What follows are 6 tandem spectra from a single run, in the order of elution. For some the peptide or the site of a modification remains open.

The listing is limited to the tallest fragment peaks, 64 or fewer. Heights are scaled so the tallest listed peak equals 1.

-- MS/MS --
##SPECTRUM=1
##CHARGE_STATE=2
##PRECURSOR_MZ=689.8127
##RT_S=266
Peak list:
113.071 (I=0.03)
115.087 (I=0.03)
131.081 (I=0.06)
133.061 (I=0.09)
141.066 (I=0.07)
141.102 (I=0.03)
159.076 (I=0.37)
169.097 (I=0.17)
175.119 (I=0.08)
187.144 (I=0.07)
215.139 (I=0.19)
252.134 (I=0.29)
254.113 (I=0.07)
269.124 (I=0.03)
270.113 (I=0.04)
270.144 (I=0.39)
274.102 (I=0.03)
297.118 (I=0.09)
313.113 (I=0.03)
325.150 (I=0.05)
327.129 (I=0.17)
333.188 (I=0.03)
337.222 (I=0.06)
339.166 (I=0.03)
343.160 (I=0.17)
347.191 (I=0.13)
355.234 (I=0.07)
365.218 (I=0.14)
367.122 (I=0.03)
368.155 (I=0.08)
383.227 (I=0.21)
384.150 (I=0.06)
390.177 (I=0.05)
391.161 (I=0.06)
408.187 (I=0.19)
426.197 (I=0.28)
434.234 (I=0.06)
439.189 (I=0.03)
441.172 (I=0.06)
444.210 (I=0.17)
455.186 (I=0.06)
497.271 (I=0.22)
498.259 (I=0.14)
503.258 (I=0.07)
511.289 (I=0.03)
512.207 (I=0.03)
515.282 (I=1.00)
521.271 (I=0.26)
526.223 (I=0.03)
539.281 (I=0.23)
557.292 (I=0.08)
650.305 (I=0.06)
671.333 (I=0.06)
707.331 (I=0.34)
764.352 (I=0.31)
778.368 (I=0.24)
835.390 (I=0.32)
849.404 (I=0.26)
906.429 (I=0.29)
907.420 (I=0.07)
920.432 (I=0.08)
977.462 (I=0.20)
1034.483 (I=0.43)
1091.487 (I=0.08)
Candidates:
1. ASE(+57.02)GGAAAGSETSAR (likely, 70%)
Peaks accounted for: 131.081: a2, 141.066: b2-H2O, 159.076: b2, 175.119: y1, 274.102: internal-GSE, 327.129: b3-H2O, 333.188: y3, 384.150: b4-H2O, 434.234: y4, 441.172: b5-H2O, 512.207: b6-H2O, 650.305: y6, 707.331: y7, 778.368: y8, 849.404: y9, 920.432: y10, 977.462: y11, 1034.483: y12

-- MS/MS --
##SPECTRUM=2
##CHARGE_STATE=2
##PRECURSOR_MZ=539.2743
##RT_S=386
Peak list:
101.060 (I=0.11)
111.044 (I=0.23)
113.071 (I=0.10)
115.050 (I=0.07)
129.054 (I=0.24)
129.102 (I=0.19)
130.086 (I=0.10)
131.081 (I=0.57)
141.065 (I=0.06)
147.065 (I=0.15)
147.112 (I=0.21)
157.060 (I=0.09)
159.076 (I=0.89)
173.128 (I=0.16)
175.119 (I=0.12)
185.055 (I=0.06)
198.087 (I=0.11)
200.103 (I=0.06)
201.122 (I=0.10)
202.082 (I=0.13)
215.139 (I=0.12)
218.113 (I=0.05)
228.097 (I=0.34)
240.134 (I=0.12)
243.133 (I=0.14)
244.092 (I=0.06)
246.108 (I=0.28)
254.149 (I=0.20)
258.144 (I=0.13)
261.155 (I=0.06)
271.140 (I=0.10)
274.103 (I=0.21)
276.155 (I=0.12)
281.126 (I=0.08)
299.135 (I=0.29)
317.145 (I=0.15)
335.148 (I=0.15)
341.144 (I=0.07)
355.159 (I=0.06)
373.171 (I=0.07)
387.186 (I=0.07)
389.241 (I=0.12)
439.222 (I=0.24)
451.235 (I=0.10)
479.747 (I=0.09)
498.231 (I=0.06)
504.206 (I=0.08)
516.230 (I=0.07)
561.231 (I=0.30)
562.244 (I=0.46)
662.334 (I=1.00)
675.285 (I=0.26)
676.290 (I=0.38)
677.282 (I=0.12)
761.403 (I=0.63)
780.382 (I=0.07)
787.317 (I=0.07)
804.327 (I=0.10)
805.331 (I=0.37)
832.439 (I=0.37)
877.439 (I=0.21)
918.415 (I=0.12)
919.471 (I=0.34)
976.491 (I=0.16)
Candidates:
1. TGSAVTD(+57.02)IEK (likely, 75%)
Peaks accounted for: 129.102: y1-H2O, 130.086: y1-NH3, 131.081: a2, 141.065: b2-H2O, 147.112: y1, 159.076: b2, 173.128: internal-VT-CO, 201.122: internal-VT, 215.139: internal-IE-CO, 218.113: a3, 228.097: b3-H2O, 243.133: internal-IE, 246.108: b3, 258.144: y2-H2O, 274.103: internal-TD(+57.02), 276.155: y2, 299.135: b4-H2O, 317.145: b4, 355.159: internal-VTD(+57.02)-H2O, 373.171: internal-VTD(+57.02), 387.186: internal-TD(+57.02)I, 389.241: y3, 451.235: y8-H2O²⁺, 479.747: y9-H2O²⁺, 516.230: internal-TD(+57.02)IE, 662.334: y5, 761.403: y6, 832.439: y7, 919.471: y8, 976.491: y9

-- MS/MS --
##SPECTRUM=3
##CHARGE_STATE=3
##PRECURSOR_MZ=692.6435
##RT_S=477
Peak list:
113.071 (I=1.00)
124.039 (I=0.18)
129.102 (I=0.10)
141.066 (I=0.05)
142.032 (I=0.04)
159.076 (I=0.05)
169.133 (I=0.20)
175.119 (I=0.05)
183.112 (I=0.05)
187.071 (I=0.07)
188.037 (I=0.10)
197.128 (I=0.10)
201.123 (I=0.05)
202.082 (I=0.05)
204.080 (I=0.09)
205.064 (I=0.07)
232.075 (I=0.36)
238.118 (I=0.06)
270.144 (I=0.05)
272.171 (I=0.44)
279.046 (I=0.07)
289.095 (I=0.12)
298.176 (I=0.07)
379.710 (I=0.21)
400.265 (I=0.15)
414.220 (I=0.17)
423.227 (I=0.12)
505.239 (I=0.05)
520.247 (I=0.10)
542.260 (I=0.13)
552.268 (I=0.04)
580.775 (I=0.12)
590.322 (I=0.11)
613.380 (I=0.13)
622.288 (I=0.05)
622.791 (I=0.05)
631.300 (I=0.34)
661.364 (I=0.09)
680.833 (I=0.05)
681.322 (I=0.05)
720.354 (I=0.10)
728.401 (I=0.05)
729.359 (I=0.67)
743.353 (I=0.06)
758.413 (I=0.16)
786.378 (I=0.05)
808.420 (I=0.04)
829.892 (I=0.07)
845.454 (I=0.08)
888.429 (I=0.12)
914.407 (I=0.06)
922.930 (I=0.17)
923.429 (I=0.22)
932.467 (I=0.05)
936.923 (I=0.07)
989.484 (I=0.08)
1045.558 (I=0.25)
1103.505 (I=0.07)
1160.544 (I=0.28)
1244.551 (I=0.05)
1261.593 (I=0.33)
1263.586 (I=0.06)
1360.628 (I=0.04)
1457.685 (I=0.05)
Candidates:
1. (+43.01)-GMGESNPVTGNTC(+57.02)DNVKPR (very likely, 85%)
Peaks accounted for: 141.066: internal-TG-H2O, 159.076: internal-TG, 169.133: internal-PV-CO, 175.119: y1, 183.112: internal-VT-H2O, 187.071: internal-GE, 197.128: internal-PV, 201.123: internal-VT, 202.082: internal-SN, 204.080: a2, 232.075: b2, 272.171: y2, 289.095: b3, 298.176: internal-PVT, 400.265: y3, 552.268: y9²⁺, 580.775: y10²⁺, 613.380: y5, 622.288: y11-H2O²⁺, 622.791: y11-NH3²⁺, 631.300: y11²⁺, 680.833: y12²⁺, 720.354: y13-H2O²⁺, 728.401: y6, 729.359: y13²⁺, 786.378: y14²⁺, 829.892: y15²⁺, 888.429: y7, 914.407: y17-NH3²⁺, 922.930: y17²⁺, 923.429: y17²⁺+i, 989.484: y8, 1160.544: y10, 1244.551: y11-NH3, 1261.593: y11

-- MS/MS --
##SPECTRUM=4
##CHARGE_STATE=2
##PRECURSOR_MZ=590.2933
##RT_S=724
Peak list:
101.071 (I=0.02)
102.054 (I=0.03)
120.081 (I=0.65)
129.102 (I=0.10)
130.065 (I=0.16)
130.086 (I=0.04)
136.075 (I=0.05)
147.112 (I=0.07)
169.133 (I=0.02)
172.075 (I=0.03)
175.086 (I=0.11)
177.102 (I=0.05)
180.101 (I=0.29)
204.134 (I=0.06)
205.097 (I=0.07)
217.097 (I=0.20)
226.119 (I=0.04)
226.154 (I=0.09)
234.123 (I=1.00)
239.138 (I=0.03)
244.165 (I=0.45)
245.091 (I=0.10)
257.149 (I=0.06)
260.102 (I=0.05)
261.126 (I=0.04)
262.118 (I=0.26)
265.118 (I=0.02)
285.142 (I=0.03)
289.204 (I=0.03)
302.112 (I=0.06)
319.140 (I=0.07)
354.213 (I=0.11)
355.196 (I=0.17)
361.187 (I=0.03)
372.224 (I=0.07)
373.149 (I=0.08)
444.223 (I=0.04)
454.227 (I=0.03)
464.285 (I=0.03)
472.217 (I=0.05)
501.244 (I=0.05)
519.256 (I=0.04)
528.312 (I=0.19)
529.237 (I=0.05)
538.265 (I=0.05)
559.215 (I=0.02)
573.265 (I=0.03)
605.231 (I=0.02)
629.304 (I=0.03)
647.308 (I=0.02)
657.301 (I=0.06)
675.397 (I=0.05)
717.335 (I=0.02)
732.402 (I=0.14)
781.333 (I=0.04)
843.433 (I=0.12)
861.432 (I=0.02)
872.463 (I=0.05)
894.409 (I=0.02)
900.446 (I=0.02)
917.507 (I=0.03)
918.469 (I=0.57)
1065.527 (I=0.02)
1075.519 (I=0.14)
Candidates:
1. NFGT(+27.99)GFGVQPK (very likely, 90%)
Peaks accounted for: 101.071: Imm-Q, 120.081: Imm-F, 129.102: y1-H2O, 130.086: y1-NH3, 147.112: y1, 177.102: internal-FG-CO, 205.097: internal-FG, 226.119: internal-QP, 226.154: y2-H2O, 234.123: a2, 244.165: y2, 245.091: b2-NH3, 262.118: b2, 302.112: b3-NH3, 319.140: b3, 354.213: y3-H2O, 355.196: y3-NH3, 361.187: internal-GFGV, 372.224: y3, 528.312: y5, 732.402: y7, 843.433: y8-H2O, 900.446: y9-H2O, 918.469: y9, 1065.527: y10

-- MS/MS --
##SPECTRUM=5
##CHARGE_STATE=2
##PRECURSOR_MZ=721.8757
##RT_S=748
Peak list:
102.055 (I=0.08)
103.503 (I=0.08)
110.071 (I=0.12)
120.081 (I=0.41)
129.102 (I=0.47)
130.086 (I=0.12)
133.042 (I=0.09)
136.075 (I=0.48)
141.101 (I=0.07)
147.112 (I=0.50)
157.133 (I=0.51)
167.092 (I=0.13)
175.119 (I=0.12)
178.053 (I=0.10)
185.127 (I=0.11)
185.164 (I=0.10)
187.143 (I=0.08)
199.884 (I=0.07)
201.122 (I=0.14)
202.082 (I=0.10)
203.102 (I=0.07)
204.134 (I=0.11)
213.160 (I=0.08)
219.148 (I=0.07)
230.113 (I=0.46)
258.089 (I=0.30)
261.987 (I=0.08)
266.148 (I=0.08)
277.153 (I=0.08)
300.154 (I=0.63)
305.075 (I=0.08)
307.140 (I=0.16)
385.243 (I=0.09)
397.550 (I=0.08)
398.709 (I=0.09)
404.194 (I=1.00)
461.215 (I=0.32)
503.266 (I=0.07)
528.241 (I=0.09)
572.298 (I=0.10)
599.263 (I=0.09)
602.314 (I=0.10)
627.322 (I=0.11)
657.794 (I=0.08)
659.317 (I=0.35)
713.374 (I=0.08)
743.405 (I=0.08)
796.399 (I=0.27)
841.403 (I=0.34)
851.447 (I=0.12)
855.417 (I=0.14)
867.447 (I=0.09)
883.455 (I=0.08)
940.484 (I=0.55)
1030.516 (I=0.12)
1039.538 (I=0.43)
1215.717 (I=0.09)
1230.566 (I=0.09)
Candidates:
1. ALDLYAH(+57.02)VVPC(+57.02)K (likely, 75%)
Peaks accounted for: 110.071: Imm-H, 129.102: y1-H2O, 130.086: y1-NH3, 133.042: Imm-C(cam), 136.075: Imm-Y, 147.112: y1, 157.133: a2, 185.127: b2, 258.089: internal-PC(+57.02), 277.153: internal-LY, 300.154: b3, 307.140: y2, 398.709: y6²⁺, 404.194: y3, 503.266: y4, 572.298: y9²⁺, 796.399: y6, 841.403: b7, 867.447: y7, 940.484: b8, 1030.516: y8, 1039.538: b9

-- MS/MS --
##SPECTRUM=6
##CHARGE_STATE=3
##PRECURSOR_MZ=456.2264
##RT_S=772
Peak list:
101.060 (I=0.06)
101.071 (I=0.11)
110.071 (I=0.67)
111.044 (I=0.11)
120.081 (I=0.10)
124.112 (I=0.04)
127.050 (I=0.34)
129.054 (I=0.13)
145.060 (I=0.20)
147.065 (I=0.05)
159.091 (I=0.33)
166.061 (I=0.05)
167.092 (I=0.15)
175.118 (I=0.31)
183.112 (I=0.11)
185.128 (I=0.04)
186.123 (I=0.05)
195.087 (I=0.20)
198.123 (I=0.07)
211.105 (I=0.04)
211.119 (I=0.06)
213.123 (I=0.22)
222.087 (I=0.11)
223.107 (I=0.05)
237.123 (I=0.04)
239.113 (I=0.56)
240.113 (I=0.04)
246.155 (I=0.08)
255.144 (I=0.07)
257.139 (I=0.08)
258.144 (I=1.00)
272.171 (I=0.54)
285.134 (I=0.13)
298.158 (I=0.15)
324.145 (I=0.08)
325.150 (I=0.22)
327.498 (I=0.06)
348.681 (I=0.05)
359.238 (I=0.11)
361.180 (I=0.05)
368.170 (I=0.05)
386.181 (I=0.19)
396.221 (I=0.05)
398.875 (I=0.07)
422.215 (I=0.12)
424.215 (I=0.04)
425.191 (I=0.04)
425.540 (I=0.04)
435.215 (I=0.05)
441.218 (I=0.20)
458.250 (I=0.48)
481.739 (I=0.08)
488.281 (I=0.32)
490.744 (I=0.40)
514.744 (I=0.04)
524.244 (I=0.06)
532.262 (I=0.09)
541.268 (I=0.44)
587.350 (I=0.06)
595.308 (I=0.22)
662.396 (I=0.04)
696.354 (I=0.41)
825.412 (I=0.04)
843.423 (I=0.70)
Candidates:
1. (+57.02)-DLTHFTHWPR (long shot, 35%)
2. D(+57.02)LTHFTHWPR (long shot, 35%)
Positional isomers that this scan does not fully resolve.
Peaks accounted for for the first candidate: 110.071: Imm-H, 120.081: Imm-F, 145.060: a1, 159.091: Imm-W, 175.118: y1, 211.119: internal-TH-CO, 239.113: internal-TH, 255.144: y2-NH3, 257.139: internal-HF-CO, 258.144: a2, 272.171: y2, 285.134: internal-HF, 298.158: y4²⁺, 324.145: internal-HW, 327.498: y7³⁺, 348.681: y5²⁺, 361.180: y8³⁺, 368.170: internal-THF-H2O, 386.181: internal-THF, 398.875: y9³⁺, 422.215: y6²⁺, 425.191: internal-THW, 441.218: y3-NH3, 458.250: y3, 481.739: y7-H2O²⁺, 490.744: y7²⁺, 524.244: b4, 532.262: y8-H2O²⁺, 541.268: y8²⁺, 595.308: y4, 696.354: y5, 825.412: y6-H2O, 843.423: y6

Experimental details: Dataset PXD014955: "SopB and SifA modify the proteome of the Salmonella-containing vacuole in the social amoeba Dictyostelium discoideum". Species listed for the study: Dictyostelium discoideum and Salmonella enterica subsp. enterica serovar Typhimurium str. 14028S. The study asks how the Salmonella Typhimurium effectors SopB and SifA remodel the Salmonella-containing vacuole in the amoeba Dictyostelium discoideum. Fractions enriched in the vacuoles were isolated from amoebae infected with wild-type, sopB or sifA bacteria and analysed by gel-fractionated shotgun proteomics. Sample conditions: fraction: gel slice 7. Protease used: trypsin. Instrument and fragmentation method: Q Exactive, HCD.